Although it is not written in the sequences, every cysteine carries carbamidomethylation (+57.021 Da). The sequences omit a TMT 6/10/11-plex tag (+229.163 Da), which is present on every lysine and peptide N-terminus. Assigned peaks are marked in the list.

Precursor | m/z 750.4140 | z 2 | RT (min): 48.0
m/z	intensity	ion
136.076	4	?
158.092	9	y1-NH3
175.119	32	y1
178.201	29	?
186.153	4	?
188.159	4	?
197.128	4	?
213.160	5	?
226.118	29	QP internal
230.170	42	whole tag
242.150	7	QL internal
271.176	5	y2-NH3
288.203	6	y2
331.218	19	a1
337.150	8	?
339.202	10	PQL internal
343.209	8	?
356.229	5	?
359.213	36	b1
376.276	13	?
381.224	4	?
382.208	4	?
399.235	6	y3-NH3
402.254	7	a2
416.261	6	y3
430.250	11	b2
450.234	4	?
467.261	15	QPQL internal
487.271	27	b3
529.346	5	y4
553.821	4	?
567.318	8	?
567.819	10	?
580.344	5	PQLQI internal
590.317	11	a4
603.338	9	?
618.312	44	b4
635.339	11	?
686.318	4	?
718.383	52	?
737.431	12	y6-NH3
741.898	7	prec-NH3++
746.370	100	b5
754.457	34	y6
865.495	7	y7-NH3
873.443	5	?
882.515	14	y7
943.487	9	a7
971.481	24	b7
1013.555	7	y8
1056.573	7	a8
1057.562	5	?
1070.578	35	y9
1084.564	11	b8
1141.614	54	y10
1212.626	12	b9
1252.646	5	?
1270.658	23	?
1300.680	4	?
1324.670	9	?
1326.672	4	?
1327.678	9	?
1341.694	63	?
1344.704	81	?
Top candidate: EAGMQPQLQIR - confident
Formula: C61[13C]4H111N18[15N]O19S
Mass error: +0.4 ppm
Bonds covered: 9 of 10
Protein match: Hypoxia up-regulated protein 1 (Hyou1, Q9JKR6)
Stretches of unproven order: P6-Q7

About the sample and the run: The sample under study is from Mus musculus. Recorded for this sample: run type: fraction series; material: liver; genotype: Hlcs floxed; time: 24 h fasted; tmt mix: eGFP-injected control and iCre-injected Hlcs liver knockout; fraction: 17. Peptides were generated by digestion with trypsin. Note that the data were acquired on Orbitrap Fusion Lumos with HCD fragmentation.